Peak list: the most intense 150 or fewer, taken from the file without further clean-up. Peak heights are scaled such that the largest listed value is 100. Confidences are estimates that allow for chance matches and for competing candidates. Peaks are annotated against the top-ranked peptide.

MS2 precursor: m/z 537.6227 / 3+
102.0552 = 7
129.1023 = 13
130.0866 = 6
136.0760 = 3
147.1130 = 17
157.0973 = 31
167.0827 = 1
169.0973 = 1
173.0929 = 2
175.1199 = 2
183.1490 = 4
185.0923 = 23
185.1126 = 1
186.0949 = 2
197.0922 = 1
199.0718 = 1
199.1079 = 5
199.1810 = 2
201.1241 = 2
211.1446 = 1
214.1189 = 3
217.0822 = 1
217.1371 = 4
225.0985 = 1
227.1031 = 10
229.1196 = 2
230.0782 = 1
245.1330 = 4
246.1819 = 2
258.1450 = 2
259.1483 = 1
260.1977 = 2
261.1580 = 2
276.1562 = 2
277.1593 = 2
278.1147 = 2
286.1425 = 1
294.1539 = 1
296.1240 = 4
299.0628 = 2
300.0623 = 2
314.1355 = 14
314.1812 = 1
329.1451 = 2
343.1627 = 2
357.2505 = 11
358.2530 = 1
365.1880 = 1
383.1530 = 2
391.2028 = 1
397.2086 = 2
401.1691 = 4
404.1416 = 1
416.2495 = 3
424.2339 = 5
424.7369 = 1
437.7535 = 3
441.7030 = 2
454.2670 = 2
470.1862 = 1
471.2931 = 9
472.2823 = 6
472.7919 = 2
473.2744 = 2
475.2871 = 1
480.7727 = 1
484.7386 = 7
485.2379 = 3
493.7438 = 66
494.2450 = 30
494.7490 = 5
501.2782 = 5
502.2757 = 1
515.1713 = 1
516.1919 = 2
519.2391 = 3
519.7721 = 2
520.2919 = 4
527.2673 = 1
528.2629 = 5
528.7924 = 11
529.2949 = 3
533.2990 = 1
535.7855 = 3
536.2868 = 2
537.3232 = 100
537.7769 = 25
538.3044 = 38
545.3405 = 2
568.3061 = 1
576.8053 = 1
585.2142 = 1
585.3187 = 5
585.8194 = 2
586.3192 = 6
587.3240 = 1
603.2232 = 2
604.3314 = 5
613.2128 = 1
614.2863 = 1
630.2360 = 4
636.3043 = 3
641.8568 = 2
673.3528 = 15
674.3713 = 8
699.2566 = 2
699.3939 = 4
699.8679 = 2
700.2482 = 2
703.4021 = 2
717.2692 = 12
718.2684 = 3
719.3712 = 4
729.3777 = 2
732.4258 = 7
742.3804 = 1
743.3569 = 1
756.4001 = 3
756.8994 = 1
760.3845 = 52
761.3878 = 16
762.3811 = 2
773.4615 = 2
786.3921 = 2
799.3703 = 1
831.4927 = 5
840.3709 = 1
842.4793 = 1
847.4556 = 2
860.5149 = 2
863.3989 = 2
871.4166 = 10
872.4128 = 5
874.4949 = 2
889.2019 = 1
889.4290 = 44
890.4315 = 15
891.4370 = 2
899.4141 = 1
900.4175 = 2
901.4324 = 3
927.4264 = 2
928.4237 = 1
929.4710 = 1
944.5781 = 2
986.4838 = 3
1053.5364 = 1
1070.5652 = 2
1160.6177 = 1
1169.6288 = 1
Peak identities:
y1 147.1130
y2 246.1819
y4 472.2823
y7 842.4793
y9 1070.5652
y9^2 535.7855
y10 1169.6288
y10^2 585.3187
y11^2 641.8568
y13^2 756.4001
b2 214.1189
b3 329.1451
y1-18 129.1023
y1-17 130.0866
y4-18 454.2670
y9-17 1053.5364
y9-17^2 527.2673
y10-17^2 576.8053
b2-17 197.0922
Imm-E 102.0552
y9^2 13C 536.2868
y10^2 13C 585.8194
y13^2 13C 756.8994
Potential peptides:
1. VNDIVNNNQKPEVK [90%]
PTMs: none
Calculated mass: 1609.8424 Da
Error: +2.4 ppm
Intensity explained: 10%
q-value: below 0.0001
Protein's organism: Cellulophaga lytica
Order not fixed by the main ion series: N8-K10, P11-E12
Looks chimeric with: SPESSDNPIK (2+), giving b2 185.0923, y2 260.1977, b3 314.1355, y3 357.2505, b4 401.1691, y4 471.2931, y5 586.3192, b6 603.2232, y6 673.3528, b7 717.2692, y7 760.3845, y8 889.4290, y9 986.4838

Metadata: Species listed for the study: Cellulophaga lytica and Pseudosulfitobacter pseudonitzschiae. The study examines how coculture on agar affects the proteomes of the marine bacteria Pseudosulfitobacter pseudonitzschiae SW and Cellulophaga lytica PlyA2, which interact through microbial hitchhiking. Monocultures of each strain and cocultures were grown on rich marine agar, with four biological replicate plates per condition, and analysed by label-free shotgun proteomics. The sample: material: cells from agar colonies; medium: RMAR agar (1.2% agar). Proteolysis was carried out with trypsin. MS2 spectra: HCD, acquired on Orbitrap Exploris 480.